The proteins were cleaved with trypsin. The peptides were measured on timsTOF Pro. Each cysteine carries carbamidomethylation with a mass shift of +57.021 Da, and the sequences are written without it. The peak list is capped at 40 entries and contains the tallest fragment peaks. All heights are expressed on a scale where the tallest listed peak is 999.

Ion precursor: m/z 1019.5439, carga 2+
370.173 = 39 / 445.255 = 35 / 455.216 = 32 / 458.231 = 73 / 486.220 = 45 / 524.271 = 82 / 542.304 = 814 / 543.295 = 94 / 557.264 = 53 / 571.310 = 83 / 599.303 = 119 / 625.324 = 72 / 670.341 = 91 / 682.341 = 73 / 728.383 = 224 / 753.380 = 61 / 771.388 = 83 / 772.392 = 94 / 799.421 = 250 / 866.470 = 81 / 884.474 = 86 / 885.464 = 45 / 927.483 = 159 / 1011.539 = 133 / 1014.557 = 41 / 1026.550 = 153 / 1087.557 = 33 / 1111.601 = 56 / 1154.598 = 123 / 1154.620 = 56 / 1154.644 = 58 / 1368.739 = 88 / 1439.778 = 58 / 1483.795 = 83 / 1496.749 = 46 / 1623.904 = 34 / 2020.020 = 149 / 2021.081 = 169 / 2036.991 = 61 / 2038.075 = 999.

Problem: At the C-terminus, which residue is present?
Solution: R, arginine.

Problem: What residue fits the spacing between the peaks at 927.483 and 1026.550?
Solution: With a residue mass of 99.068, valine (V) matches the gap of 99.067.

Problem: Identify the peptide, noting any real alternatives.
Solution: LGEDALATLQVQAWPGNVR
Est. probability: 0.99
Competing matches: none in contention

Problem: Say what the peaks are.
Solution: y4 (445.255) | y5 (542.304) | y6 (728.383) | y7 (799.421) | y8 (927.483) | y9 (1026.550) | y10 (1154.598) | y12 (1368.739) | y13 (1439.778) | y15 (1623.904) | b5 (486.220) | b6 (599.303) | b7 (670.341) | b8 (771.388) | b9 (884.474) | b11 (1111.601) | b8-H2O (753.380) | b9-H2O (866.470) | a6 (571.310) | prec (2038.075)

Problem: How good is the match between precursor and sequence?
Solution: The deviation from the calculated m/z of 1019.5394 is +4.4 ppm.